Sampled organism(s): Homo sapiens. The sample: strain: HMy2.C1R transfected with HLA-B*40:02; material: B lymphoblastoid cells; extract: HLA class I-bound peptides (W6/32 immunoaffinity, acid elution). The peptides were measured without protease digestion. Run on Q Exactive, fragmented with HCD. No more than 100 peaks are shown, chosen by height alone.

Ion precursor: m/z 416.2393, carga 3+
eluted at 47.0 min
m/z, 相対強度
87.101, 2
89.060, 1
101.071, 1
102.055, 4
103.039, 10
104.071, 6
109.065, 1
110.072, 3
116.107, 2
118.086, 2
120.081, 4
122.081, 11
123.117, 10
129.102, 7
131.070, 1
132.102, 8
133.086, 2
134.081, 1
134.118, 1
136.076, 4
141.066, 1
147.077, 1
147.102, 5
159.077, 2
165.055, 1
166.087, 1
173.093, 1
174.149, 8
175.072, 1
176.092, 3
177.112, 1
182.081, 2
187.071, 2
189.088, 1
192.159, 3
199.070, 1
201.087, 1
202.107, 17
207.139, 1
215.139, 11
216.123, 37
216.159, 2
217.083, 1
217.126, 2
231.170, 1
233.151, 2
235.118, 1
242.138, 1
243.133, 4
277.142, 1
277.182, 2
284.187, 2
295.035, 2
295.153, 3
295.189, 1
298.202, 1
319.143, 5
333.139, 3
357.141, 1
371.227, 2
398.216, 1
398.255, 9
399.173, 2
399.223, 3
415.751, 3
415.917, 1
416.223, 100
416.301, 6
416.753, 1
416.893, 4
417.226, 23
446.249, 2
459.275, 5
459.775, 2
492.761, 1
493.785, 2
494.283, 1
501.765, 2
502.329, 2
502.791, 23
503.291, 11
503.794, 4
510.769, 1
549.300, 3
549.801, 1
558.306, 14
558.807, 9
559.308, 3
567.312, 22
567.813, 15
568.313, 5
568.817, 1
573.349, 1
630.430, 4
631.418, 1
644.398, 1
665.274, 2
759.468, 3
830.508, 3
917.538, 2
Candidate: IESSAEKRLTL - 99%
Modified residues: none | Elemental formula: C53H95N15O19 | Theoretical neutral mass: 1245.6929 Da | Intensity explained: 31% | Backbone bonds with an ion: 8 of 10 | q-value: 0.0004 | Protein match: Forkhead box protein O1 (FOXO1, Q12778) | Species: Homo sapiens | Neutral mass: 1245.696 Da | Residues whose order the peaks leave open: K7-L9
Interpreted peaks: y(1) (132.102); y(2) (233.151); y(5) (630.430); y(6) (759.468); y(7) (830.508); y(8) (917.538); y(8)^2+ (459.275); y(9)^2+ (502.791); y(10)^2+ (567.312); b(2) (243.133); b(10)^2+ (558.306); y(9)-H2O^2+ (493.785); b(10)-H2O^2+ (549.300); a(2) (215.139); imm. E (102.055); y(8)^2+ iso1 (459.775); y(9)-H2O^2+ iso1 (494.283); y(9)^2+ iso1 (503.291); y(9)^2+ iso2 (503.794); b(10)-H2O^2+ iso1 (549.801); b(10)^2+ iso1 (558.807); b(10)^2+ iso2 (559.308); y(10)^2+ iso1 (567.813); y(10)^2+ iso2 (568.313); y(10)^2+ iso3 (568.817)